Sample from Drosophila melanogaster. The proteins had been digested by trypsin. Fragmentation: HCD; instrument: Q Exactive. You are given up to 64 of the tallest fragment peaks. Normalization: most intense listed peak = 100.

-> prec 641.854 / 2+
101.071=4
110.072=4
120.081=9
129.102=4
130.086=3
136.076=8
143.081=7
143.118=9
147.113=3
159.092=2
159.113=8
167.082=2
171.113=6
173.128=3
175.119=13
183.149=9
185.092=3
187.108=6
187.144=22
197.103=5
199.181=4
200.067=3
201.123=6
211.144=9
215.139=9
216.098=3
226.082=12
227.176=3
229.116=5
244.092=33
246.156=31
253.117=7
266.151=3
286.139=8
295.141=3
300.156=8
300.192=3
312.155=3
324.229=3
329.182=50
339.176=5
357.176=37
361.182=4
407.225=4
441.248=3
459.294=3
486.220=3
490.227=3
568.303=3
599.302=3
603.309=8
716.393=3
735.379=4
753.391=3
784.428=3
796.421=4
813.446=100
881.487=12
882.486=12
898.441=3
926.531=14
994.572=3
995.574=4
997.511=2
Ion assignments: {"y1 +R": 175.119, "y2 +A": 246.156, "y3 +D": 361.182, "y4 +E": 490.227, "y5 +I": 603.309, "y6 +I": 716.393, "y7 +P": 813.446, "y7^2": 407.225, "y8 +I": 926.531, "b2 +(+27.99)-TN": 244.092, "b3 +I": 357.176, "y7-17": 796.421, "b2-18": 226.082, "a2": 216.098, "a3": 329.182, "int(IP-28)": 183.149, "int(II-28)": 199.181, "int(IP)": 211.144, "int(II)": 227.176, "int(IIP)": 324.229}
Best candidate: (+27.99)-TNIIPIIEDAR
Estimated confidence: highly likely
Alternatives: none close
Molecular formula: C56H95N15O19 | Monoisotopic mass: 1281.6929 Da | Matched intensity: 60% | Protein: rRNA 2'-O-methyltransferase fibrillarin (Fib, Q9W1V3) | Neutral mass: 1281.693 Da